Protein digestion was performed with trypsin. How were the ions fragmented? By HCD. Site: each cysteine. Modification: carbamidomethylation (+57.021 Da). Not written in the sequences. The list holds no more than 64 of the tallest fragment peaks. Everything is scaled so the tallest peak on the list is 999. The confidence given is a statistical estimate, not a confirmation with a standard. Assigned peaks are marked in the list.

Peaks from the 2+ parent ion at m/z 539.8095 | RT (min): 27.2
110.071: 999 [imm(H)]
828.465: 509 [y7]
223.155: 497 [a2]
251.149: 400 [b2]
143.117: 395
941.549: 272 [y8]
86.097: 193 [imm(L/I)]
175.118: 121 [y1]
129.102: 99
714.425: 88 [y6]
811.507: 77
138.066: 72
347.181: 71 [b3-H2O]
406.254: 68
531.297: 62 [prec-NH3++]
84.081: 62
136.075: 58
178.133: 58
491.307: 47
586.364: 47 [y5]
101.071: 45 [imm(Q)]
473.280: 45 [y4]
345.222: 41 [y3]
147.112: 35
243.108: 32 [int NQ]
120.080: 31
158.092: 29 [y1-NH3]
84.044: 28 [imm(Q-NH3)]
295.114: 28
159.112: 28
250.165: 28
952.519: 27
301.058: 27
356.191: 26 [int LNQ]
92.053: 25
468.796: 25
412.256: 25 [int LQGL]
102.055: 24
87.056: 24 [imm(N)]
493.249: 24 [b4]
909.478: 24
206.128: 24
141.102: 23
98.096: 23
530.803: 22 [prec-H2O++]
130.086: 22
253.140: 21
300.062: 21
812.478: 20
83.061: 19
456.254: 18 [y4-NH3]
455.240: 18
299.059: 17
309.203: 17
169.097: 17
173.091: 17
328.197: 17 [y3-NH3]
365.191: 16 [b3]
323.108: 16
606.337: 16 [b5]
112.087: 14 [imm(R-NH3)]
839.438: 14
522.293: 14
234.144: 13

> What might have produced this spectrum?
HLNQLQGLR, firm, 99%

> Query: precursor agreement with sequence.
The m/z should be 539.8094 in theory, so the error is +0.1 ppm.

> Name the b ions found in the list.
b2, b3, b4 and b5.

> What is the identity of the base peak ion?
m/z 110.071 = imm(H); the immonium ion of histidine.